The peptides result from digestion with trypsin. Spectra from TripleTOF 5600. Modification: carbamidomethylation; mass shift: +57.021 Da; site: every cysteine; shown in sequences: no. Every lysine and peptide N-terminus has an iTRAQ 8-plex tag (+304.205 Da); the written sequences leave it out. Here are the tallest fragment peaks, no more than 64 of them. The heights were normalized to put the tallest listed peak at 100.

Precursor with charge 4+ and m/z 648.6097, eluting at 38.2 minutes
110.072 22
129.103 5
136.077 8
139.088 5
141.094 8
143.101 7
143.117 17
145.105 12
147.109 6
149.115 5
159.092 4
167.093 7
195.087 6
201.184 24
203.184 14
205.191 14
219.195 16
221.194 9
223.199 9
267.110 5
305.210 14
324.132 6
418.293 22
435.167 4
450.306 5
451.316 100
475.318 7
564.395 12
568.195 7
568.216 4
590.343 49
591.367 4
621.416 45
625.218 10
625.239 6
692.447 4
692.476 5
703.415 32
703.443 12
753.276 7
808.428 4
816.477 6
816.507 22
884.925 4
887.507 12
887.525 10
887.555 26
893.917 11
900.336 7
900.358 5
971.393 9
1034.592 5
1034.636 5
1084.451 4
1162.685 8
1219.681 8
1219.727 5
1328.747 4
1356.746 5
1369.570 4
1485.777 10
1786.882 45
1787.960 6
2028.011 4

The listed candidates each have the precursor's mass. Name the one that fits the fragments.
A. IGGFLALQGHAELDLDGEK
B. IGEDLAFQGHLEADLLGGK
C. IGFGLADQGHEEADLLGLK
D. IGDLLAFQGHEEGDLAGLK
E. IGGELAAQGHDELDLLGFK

D fits best.

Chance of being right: 99%
Peak labels:
- imm(H), 110.072
- int(GH-CO), 167.093
- int(GH), 195.087
- whole tag, 305.210
- b1, 418.293
- y1, 451.316
- b2, 475.318
- y2, 564.395
- b3, 590.343
- y3, 621.416
- y4, 692.447
- b4, 703.415
- b5, 816.507
- b14-H2O 2+, 884.925
- b6, 887.555
- b7, 1034.636
- b8, 1162.685
- b9, 1219.681
- a10, 1328.747
- b10, 1356.746
- b11, 1485.777
- b14, 1786.882
- b17, 2028.011